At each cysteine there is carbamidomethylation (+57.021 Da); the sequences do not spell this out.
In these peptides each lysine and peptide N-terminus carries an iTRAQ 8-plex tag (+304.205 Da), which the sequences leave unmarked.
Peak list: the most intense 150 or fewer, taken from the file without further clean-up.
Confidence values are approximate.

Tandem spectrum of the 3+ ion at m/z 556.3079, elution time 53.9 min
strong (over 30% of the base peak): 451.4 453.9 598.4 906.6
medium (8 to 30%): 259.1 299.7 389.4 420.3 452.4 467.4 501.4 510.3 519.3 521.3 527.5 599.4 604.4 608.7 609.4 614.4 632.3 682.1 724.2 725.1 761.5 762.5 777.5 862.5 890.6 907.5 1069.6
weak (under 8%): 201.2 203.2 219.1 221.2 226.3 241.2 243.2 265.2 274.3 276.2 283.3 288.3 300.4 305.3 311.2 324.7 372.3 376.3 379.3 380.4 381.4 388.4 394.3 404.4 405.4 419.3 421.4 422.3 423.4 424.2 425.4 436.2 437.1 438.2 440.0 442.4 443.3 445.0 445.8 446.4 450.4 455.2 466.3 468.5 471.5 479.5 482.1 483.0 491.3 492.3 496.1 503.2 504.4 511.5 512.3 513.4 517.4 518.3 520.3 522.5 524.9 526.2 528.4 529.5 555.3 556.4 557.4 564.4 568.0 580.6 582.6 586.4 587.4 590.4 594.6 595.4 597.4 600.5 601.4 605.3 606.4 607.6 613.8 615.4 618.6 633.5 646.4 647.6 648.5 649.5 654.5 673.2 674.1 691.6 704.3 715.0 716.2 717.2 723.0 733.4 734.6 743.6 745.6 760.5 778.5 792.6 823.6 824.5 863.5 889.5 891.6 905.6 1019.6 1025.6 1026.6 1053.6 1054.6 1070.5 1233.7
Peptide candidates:
- DDLELYYK 99%
PTMs: only the fixed ones
Chemical formula: C63[13C]14H119N15[15N]2O23
Error: -3.4 ppm
Cleavages seen: 4 of 7
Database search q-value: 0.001
Precursor neutral mass: 1665.902 Da
Residues the ladder does not order: D2-L3, E4-Y6
Ions assigned: b4++ or y3++ 389.4; b1 420.3; b1 isotope 421.4; y1 451.4; y1 isotope 452.4; y5-H2O++ 501.4; y5++ 510.3; b6++ 527.5; b7++ 608.7; y2 614.4; b3 648.5; b3 isotope 649.5; y3 or b4 777.5; y4 or b5 890.6; y5 1019.6; b6 1053.6; b6 isotope 1054.6

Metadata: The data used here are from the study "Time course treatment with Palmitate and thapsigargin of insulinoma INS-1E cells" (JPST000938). The sample under study is from Rattus rattus. Experimental condition: material: INS-1E insulinoma cells; strain: INS-1E. Proteins were proteolysed with trypsin. Spectra were acquired by CID fragmentation; the instrument was LTQ Orbitrap Velos. MS2 resolution: low (0.5 m/z tolerance).